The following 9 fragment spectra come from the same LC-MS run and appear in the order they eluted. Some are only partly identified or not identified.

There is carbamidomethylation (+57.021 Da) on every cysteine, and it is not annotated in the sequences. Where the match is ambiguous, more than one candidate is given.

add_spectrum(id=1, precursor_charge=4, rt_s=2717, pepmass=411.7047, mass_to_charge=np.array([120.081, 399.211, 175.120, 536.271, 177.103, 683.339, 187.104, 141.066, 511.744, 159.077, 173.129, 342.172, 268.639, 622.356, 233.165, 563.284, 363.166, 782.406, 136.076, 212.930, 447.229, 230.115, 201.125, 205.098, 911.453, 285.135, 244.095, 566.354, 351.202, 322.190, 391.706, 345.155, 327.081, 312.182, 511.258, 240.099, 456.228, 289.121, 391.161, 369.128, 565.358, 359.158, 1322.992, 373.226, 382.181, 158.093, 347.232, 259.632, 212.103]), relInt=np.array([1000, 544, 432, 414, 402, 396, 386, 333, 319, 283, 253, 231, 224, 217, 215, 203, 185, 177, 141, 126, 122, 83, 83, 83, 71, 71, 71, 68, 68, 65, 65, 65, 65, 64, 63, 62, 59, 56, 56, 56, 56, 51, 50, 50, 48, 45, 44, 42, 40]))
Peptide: GEGFLTQEVFHSHR [near certain, 99%]
Annotation:
  120.081 imm(F)
  158.093 y1-17
  159.077 a2
  175.120 y1
  177.103 int. GF-28
  205.098 int. GF
  212.103 int. TQ-18
  230.115 int. TQ
  244.095 b3
  259.632 y4-18^2
  268.639 y4^2
  285.135 int. FH
  312.182 y2
  342.172 y5^2
  359.158 int. TQE
  363.166 a4
  382.181 y3-17
  391.161 b4
  391.706 y6^2
  399.211 y3
  447.229 y7-18^2
  456.228 y7^2
  511.258 y8-18^2
  511.744 y8-17^2
  536.271 y4
  683.339 y5
  782.406 y6
  911.453 y7

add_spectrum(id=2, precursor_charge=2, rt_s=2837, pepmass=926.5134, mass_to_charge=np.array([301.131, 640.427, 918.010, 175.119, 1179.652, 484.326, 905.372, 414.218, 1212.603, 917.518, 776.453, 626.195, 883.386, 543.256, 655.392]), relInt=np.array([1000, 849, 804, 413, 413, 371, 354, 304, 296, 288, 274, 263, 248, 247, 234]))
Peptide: YHLEISSPGIDRPLVR [very likely, 90%]
Annotation:
  175.119 y1
  301.131 b2
  414.218 b3
  484.326 y4
  543.256 b4
  640.427 y5
  655.392 y12^2
  776.453 y14^2
  917.518 prec-18^2
  918.010 prec-17^2
  1179.652 y11-17
  1212.603 b11

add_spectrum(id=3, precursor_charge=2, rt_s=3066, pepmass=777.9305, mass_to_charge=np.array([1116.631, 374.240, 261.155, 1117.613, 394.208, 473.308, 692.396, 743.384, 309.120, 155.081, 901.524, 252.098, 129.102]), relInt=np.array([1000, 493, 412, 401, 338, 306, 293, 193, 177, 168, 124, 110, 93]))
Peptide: NGPGISQSDILVINK [very likely, 90%]
Annotation:
  129.102 y1-18
  155.081 int. GP
  252.098 b3-17
  261.155 y2
  309.120 b4-17
  374.240 y3
  473.308 y4
  692.396 y13^2
  901.524 y8
  1116.631 y10

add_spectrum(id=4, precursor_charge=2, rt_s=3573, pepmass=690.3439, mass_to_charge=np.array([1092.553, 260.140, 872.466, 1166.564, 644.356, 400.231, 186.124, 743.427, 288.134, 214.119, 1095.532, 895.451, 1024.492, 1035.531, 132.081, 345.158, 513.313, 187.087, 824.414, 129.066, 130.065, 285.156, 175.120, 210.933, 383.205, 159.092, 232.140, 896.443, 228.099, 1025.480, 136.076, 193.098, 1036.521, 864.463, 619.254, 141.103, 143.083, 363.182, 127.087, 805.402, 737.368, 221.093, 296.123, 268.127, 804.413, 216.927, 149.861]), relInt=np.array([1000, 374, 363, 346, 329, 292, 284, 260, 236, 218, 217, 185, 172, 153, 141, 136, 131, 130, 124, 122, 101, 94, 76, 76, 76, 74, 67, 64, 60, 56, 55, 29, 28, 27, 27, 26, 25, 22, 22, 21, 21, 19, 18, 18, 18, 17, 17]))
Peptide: TWGYEVMLPAGR [near certain, 99%]
Annotation:
  129.066 int. AG
  136.076 imm(Y)
  159.092 imm(W)
  175.120 y1
  193.098 int. GY-28
  221.093 int. GY
  232.140 y2
  260.140 a2
  288.134 b2
  345.158 b3
  383.205 y4-17
  400.231 y4
  513.313 y5
  619.254 b5-18
  644.356 y6
  743.427 y7
  872.466 y8
  1035.531 y9
  1092.553 y10

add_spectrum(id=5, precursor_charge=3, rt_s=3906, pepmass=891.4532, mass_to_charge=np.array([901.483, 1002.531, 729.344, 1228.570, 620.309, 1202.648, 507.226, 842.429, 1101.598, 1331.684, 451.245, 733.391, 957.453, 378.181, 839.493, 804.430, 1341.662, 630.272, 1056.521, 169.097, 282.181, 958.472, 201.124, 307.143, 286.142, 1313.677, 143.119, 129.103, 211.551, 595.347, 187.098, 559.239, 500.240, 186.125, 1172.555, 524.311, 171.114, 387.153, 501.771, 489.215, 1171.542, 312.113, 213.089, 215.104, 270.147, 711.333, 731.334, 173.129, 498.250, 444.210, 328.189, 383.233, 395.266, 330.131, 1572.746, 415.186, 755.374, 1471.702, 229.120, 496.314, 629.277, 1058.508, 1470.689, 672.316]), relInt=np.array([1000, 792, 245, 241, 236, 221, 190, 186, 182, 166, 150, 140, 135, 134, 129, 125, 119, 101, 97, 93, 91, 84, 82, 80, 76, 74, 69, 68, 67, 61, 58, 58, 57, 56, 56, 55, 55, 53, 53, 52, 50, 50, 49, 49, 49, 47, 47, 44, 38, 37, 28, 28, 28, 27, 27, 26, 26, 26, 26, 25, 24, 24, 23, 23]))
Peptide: GKEEDAVIDVDGIETVTPAIIEACK [near certain, 99%]
Annotation:
  129.103 y1-18
  143.119 int. AV-28
  169.097 b2-17
  171.114 int. AV
  173.129 int. TV-28
  186.125 b2
  201.124 int. TV
  215.104 int. DV
  229.120 int. ID
  270.147 int. TPA
  282.181 int. PAI
  286.142 int. DAV
  307.143 y2
  328.189 int. VID
  330.131 int. DVD
  378.181 y3
  383.233 int. TPAI
  387.153 int. DVDG
  395.266 int. PAII
  415.186 int. EDAV
  444.210 b4
  451.245 y8^2
  489.215 y4-18
  501.771 y9^2
  507.226 y4
  524.311 int. PAIIE
  559.239 b5
  595.347 int. PAIIEA
  620.309 y5
  630.272 b6
  711.333 b7-18
  729.344 b7
  733.391 y6
  804.430 y7
  842.429 b8
  901.483 y8
  957.453 b9
  1002.531 y9
  1056.521 b10
  1101.598 y10
  1171.542 b11
  1172.555 b11 iso1
  1202.648 y11
  1228.570 b12
  1313.677 y12-18
  1331.684 y12
  1341.662 b13
  1470.689 b14
  1471.702 b14 iso1

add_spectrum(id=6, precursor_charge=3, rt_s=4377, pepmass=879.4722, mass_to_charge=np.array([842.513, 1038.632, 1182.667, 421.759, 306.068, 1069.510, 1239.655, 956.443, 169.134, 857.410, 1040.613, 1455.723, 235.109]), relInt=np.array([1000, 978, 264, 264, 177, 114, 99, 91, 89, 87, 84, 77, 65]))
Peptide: IAGDVNEAGELLSGQGSPVPSLASLVR [toss-up, 60%]
Annotation:
  421.759 y8^2
  842.513 y8
  956.443 b10
  1038.632 y10
  1069.510 b11
  1182.667 y12

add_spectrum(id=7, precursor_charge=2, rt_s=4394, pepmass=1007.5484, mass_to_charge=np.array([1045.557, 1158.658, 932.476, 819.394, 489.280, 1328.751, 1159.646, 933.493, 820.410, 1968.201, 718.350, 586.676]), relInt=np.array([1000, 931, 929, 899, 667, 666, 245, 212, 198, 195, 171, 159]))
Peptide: LDINTEGLLLLTNDGGLSR [very likely, 90%]
Annotation:
  489.280 y5
  718.350 y7
  819.394 y8
  932.476 y9
  1045.557 y10
  1158.658 y11
  1328.751 y13

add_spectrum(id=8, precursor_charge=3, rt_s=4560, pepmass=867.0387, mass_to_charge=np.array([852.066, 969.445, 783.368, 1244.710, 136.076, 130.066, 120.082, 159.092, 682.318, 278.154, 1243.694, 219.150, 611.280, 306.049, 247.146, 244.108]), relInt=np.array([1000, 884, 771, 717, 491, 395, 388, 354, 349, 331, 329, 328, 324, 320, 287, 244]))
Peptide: GWSEEQNMFEYTQWTAFADMK [very likely, 90%]
Annotation:
  120.082 imm(F)
  136.076 imm(Y)
  159.092 imm(W)
  244.108 b2
  278.154 y2
  611.280 y5
  682.318 y6
  783.368 y7
  969.445 y8

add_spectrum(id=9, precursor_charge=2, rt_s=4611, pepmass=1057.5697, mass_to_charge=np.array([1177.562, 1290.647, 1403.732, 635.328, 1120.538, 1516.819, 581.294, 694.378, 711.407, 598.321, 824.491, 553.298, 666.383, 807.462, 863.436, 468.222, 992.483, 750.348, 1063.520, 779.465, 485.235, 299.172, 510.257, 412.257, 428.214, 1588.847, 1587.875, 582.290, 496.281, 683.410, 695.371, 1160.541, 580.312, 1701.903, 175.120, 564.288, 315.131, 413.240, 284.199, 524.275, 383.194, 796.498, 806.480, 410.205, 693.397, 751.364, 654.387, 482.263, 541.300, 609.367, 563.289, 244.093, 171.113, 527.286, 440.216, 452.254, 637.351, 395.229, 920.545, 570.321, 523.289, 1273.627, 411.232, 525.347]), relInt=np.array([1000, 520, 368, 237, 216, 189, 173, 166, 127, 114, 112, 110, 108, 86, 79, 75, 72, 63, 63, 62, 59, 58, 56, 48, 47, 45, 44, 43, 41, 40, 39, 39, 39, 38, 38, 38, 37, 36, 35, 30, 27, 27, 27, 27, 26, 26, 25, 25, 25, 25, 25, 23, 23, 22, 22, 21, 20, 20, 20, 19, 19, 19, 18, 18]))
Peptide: LGLENALLIGGAEIDANFQR [near certain, 99%]
Annotation:
  171.113 b2
  175.120 y1
  244.093 int. EN
  284.199 b3
  299.172 int. NAL
  315.131 int. ENA
  395.229 b4-18
  412.257 int. NALL
  413.240 b4
  428.214 int. LENA
  510.257 b5-17
  527.286 b5
  564.288 y4
  580.312 b6-18
  581.294 b6-17
  598.321 b6
  635.328 y5
  683.410 a7
  693.397 b7-18
  694.378 b7-17
  711.407 b7
  750.348 y6
  796.498 a8
  806.480 b8-18
  807.462 b8-17
  824.491 b8
  863.436 y7
  920.545 b9-17
  992.483 y8
  1063.520 y9
  1120.538 y10
  1160.541 y11-17
  1177.562 y11
  1273.627 y12-17
  1290.647 y12
  1403.732 y13
  1516.819 y14
  1701.903 y16

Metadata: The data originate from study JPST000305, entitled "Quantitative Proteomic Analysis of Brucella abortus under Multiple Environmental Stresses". The sample comes from Brucella abortus. The digest was prepared with trypsin. These spectra were measured on Q Exactive.